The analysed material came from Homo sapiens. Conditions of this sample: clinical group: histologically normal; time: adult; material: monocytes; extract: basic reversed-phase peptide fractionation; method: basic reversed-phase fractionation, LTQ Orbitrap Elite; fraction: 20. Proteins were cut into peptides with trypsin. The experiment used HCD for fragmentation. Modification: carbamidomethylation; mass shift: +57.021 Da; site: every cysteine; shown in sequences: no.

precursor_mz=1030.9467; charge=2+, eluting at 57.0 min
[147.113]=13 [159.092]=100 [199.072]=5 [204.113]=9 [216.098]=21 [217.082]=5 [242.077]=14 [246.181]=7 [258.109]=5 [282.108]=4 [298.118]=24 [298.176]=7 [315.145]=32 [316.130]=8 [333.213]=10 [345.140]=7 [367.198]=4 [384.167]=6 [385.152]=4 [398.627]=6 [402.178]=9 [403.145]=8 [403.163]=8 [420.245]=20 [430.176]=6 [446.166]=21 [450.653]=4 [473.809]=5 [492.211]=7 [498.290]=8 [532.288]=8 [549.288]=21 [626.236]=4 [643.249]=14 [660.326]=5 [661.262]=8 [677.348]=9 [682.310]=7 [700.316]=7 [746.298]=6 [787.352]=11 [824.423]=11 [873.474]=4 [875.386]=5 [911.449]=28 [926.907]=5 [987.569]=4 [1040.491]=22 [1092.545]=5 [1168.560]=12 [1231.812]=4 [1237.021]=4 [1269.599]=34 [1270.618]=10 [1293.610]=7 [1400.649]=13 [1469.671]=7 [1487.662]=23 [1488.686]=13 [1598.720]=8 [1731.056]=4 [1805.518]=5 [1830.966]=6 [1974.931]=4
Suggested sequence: [Carbamyl]-SEWQSMTQESFQESSVK 99%
PTMs: carbamylation on the N-terminus | Error: -0.2 ppm | Explained intensity: 73% | Taxon: Homo sapiens | Precursor neutral mass: 2059.879 Da
Peaks accounted for:
[147.113]=13 [y1] [159.092]=100 [imm. W] [199.072]=5 [int(ES-H2O)] [204.113]=9 [unassigned] [216.098]=21 [int(QS)] [217.082]=5 [int(ES)] [242.077]=14 [b2-H2O] [246.181]=7 [y2] [258.109]=5 [int(QE)] [282.108]=4 [unassigned] [298.118]=24 [int(EW-H2O)] [298.176]=7 [unassigned] [315.145]=32 [int(WQ)] [316.130]=8 [int(EW)] [333.213]=10 [y3] [345.140]=7 [int(QES)] [367.198]=4 [unassigned] [384.167]=6 [int(WQS-H2O)] [385.152]=4 [unassigned] [398.627]=6 [unassigned] [402.178]=9 [int(WQS)] [403.145]=8 [unassigned] [403.163]=8 [unassigned] [420.245]=20 [y4] [430.176]=6 [unassigned] [446.166]=21 [b3] [450.653]=4 [unassigned] [473.809]=5 [unassigned] [492.211]=7 [int(QESF)] [498.290]=8 [unassigned] [532.288]=8 [unassigned] [549.288]=21 [y5] [626.236]=4 [unassigned] [643.249]=14 [b5-H2O] [660.326]=5 [y6-NH3] [661.262]=8 [b5] [677.348]=9 [y6] [682.310]=7 [unassigned] [700.316]=7 [unassigned] [746.298]=6 [unassigned] [787.352]=11 [unassigned] [824.423]=11 [y7] [873.474]=4 [unassigned] [875.386]=5 [unassigned] [911.449]=28 [y8] [926.907]=5 [unassigned] [987.569]=4 [unassigned] [1040.491]=22 [y9] [1092.545]=5 [unassigned] [1168.560]=12 [y10] [1231.812]=4 [unassigned] [1237.021]=4 [unassigned] [1269.599]=34 [y11] [1270.618]=10 [unassigned] [1293.610]=7 [unassigned] [1400.649]=13 [y12] [1469.671]=7 [y13-H2O] [1487.662]=23 [y13] [1488.686]=13 [unassigned] [1598.720]=8 [y14-NH3] [1731.056]=4 [unassigned] [1805.518]=5 [unassigned] [1830.966]=6 [unassigned] [1974.931]=4 [unassigned]